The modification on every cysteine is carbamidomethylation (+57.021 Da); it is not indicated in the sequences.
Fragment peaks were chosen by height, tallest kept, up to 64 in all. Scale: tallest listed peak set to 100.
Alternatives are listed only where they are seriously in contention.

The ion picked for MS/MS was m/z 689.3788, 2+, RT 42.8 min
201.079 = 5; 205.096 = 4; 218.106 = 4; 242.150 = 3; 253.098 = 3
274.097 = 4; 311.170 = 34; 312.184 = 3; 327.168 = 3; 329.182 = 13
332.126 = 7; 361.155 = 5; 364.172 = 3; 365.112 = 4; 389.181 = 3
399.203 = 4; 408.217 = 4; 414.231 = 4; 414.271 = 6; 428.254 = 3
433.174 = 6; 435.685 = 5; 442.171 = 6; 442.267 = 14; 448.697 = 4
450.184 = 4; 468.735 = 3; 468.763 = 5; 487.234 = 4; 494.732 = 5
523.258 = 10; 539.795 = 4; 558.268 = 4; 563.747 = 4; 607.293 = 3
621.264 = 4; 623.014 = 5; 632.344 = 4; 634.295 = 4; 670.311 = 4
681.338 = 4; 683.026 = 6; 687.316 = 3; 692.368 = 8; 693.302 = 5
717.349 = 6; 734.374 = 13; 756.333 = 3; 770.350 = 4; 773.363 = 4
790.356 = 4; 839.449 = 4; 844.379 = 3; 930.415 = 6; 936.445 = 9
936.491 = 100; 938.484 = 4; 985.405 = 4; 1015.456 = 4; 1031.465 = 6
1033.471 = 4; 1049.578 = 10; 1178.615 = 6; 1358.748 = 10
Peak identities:
| m/z | ion |
|---|---|
| 692.368 | y6 |
| 839.449 | y7 |
| 936.491 | y8 |
| 1049.578 | y9 |
| 329.182 | b3 |
| 442.267 | b4 |
| 414.231 | y4-NH3 |
| 311.170 | b3-H2O |
| 414.271 | a4 |
| 242.150 | int. QI |
| 634.295 | int. PFNFQ |
Proposed peptide: VTQIPFNFQVGK
Est. probability: 90%
Not ruled out: nothing close
Modified residues: none; Molecular formula: C65H100N16O17; Monoisotopic mass: 1376.7452 Da; Precursor error: -1.6 ppm; Matched intensity: 45%; Source protein: beta-N-acetylhexosaminidase (CCNA_00456, A0A0H3C3S4); Protein positions: 664-675; Organism: Caulobacter vibrioides; Observed mass: 1376.743 Da; Stretches of unproven order: V1-Q3, N7-K12
Likely co-fragmented peptide: QAAMGVEGWTMQA (2+, m/z 690.30): b6 558.268, b7 687.316, y6 693.302, b9 930.415, b10 1031.465

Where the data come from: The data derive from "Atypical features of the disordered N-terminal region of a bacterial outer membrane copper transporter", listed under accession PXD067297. The sample was obtained from Caulobacter vibrioides NA1000. Protease: trypsin. Instrument for these spectra: timsTOF Pro.